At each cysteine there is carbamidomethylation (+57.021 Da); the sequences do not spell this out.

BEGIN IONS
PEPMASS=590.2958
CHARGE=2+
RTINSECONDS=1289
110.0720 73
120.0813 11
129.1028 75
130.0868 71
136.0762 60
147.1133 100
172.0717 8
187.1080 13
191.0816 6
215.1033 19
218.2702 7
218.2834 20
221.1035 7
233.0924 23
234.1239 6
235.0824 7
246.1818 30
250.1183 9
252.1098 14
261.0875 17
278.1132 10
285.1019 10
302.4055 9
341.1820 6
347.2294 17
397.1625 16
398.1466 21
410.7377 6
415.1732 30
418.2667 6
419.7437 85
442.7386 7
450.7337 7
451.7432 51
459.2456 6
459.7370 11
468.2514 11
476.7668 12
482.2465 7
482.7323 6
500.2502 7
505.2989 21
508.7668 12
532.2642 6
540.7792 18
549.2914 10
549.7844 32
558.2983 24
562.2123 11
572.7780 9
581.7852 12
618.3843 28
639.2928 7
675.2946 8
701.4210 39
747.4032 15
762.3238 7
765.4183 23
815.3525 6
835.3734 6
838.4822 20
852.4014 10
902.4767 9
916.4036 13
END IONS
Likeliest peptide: YNHM(+15.99)LSATVK, 99%
Molecular formula: C51H82N14O16S
Calculated mass: 1178.5754 Da
Precursor mass error: +1.4 ppm
Protein: Condensin complex subunit 1 (NCAPD2, Q15021)
Location: 234-243
Neutral mass: 1178.577 Da
Residues the ladder does not order: none
What each peak is: [(147.1133, "y1"), (419.7437, "y8-CH4SO^2+"), (129.1028, "y1-H2O"), (110.0720, "imm(H)"), (130.0868, "y1-NH3"), (136.0762, "imm(Y)"), (451.7432, "y8^2+"), (701.4210, "y7-CH4SO"), (246.1818, "y2"), (415.1732, "b3"), (618.3843, "y6"), (558.2983, "p-CH4SO^2+"), (765.4183, "y7"), (398.1466, "b3-NH3"), (505.2989, "y5"), (838.4822, "y8-CH4SO"), (347.2294, "y3"), (261.0875, "b2-NH3"), (397.1625, "b3-H2O"), (747.4032, "y7-H2O"), (252.1098, "internal-NH"), (916.4036, "b8-H2O"), (508.7668, "y9^2+"), (476.7668, "y9-CH4SO^2+"), (581.7852, "p-NH3^2+"), (562.2123, "b4"), (278.1132, "b2"), (285.1019, "internal-HM(+15.99)"), (250.1183, "a2"), (902.4767, "y8"), (675.2946, "b5"), (442.7386, "y8-H2O^2+"), (500.2502, "y9-NH3^2+"), (762.3238, "b6"), (815.3525, "b7-H2O"), (418.2667, "y4")]

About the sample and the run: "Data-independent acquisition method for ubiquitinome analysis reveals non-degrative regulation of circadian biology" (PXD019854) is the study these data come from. The sample is from Homo sapiens. Sample details: strain: U2OS; material: cells; treatment: MG132 (proteasome inhibitor); dose: 10 µM; time: 4 h; medium: DMEM with 10% fetal bovine serum; extract: diGly (K-ε-GG) antibody enrichment; fraction: pool P2. Enzyme used for proteolysis: trypsin. Which instrument and fragmentation? Q Exactive and HCD.